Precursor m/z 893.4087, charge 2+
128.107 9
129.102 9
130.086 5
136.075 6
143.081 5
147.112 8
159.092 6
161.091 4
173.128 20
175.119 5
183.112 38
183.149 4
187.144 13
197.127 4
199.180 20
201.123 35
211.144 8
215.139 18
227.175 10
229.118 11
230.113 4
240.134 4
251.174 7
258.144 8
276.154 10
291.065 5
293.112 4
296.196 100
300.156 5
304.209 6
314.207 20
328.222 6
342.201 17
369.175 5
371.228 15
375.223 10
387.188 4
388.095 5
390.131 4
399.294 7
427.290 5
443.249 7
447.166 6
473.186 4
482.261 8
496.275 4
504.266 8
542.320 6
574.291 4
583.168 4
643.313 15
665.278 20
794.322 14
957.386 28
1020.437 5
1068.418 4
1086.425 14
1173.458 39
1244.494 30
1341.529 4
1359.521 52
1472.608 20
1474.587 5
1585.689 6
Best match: VTLLDASEYEC(cm)EVEK, very high, 99%
Modifications: carboxymethylation on C11 | Elemental formula: C76H120N16O31S | Calculated mass: 1784.8026 Da | Error: +0.1 ppm | Bond coverage: 13 of 14 | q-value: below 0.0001 | Neutral mass: 1784.803 Da
Peak identities:
128.107 9 ?
129.102 9 y1-H2O+
130.086 5 y1-NH3+
136.075 6 Y immonium
143.081 5 ?
147.112 8 y1+
159.092 6 ?
161.091 4 ?
173.128 20 a2+
175.119 5 ?
183.112 38 b2-H2O+
183.149 4 ?
187.144 13 int. TL-CO
197.127 4 int. TL-H2O
199.180 20 int. LL-CO
201.123 35 b2+
211.144 8 ?
215.139 18 int. TL
227.175 10 int. LL
229.118 11 int. LD
230.113 4 ?
240.134 4 ?
251.174 7 ?
258.144 8 y2-H2O+
276.154 10 y2+
291.065 5 int. EC(cm)
293.112 4 int. EY
296.196 100 b3-H2O+
300.156 5 int. LDA
304.209 6 ?
314.207 20 b3+
328.222 6 int. TLL
342.201 17 int. LLD
369.175 5 ?
371.228 15 ?
375.223 10 y3+
387.188 4 int. LDAS
388.095 5 ?
390.131 4 int. C(cm)EV
399.294 7 a4+
427.290 5 b4+
443.249 7 int. TLLD
447.166 6 ?
473.186 4 ?
482.261 8 ?
496.275 4 ?
504.266 8 y4+
542.320 6 b5+
574.291 4 ?
583.168 4 int. EYEC(cm)
643.313 15 ?
665.278 20 y5+
794.322 14 y6+
957.386 28 y7+
1020.437 5 ?
1068.418 4 y8-H2O+
1086.425 14 y8+
1173.458 39 y9+
1244.494 30 y10+
1341.529 4 ?
1359.521 52 y11+
1472.608 20 y12+
1474.587 5 ?
1585.689 6 y13+

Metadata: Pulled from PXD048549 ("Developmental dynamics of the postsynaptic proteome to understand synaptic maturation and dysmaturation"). The study covers Callithrix jacchus and Mus musculus. Recorded for this sample: health: normal; time: adult; extract: postsynaptic density fraction. The enzyme used for digestion was trypsin. Fragmentation was carried out by HCD, with Q Exactive HF-X as the instrument.